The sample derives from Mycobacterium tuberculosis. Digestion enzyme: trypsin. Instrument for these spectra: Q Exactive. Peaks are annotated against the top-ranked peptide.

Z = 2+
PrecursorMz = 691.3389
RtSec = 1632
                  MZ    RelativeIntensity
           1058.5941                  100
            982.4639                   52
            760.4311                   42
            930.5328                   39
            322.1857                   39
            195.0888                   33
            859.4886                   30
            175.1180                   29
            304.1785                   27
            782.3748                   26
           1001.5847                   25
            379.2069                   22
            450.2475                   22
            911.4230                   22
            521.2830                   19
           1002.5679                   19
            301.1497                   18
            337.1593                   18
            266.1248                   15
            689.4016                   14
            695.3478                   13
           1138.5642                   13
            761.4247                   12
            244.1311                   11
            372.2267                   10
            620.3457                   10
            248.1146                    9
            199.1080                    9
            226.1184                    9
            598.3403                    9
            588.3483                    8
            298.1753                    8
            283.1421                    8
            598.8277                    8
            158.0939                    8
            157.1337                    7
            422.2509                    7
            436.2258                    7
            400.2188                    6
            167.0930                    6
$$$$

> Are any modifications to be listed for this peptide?
No, none.

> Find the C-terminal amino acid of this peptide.
R, that is, arginine.

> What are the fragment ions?
158.09 = y1-NH3; 175.12 = y1; 226.12 = b3-H2O; 244.13 = b3; 283.14 = b4-H2O; 301.15 = b4; 372.23 = a5; 400.22 = b5; 695.35 = y7; 782.37 = y8; 911.42 = y9; 982.46 = y10; 1138.56 = y12

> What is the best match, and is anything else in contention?
1) SGVGVAESGASYAAR (0.99)
Another precursor seems to contribute: ALHGAAVATAVATAR (2+, m/z 690.39): 322.19 = b3; 379.21 = b4; 450.25 = b5; 521.28 = b6; 588.35 = y6; 760.43 = y8; 930.53 = y10; 1058.59 = y12